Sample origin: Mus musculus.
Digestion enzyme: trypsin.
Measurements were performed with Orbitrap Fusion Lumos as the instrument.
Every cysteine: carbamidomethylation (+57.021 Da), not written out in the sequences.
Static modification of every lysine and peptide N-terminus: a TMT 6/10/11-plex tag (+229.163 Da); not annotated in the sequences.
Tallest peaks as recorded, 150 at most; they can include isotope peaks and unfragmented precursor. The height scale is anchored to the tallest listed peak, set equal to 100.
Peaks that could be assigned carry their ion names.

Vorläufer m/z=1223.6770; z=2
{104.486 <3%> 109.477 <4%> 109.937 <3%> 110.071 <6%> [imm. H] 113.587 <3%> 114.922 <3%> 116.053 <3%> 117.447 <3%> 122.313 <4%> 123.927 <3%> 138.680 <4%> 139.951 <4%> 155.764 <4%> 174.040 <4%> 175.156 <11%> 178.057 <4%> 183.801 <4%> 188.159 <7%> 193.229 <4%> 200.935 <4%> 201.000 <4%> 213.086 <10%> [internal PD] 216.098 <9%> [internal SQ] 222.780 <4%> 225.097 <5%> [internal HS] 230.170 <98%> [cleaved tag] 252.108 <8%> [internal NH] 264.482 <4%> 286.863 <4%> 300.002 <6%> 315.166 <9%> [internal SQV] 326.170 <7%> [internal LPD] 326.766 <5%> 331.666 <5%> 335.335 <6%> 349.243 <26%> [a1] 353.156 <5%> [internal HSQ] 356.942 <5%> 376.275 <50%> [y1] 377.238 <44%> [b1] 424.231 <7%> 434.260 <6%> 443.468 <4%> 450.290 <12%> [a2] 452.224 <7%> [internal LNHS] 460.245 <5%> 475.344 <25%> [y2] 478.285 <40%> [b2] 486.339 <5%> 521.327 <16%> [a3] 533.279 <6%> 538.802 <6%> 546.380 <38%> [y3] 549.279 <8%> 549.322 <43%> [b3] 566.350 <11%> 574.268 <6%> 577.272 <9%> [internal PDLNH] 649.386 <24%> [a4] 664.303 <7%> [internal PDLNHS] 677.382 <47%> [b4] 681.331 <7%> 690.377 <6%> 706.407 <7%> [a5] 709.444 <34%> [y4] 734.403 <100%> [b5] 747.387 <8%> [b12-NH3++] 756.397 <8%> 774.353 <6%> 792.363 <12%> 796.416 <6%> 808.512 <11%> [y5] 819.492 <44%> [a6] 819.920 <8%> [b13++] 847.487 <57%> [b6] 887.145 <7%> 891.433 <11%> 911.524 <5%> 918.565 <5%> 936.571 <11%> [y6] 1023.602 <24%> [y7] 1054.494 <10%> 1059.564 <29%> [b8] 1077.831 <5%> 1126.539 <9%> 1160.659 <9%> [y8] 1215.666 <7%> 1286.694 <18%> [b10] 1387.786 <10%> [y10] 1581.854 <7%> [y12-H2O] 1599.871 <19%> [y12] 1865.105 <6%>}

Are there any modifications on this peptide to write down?
Negative.

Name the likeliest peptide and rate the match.
FTAQGLPDLNHSQVYAVK (confidence 0.99)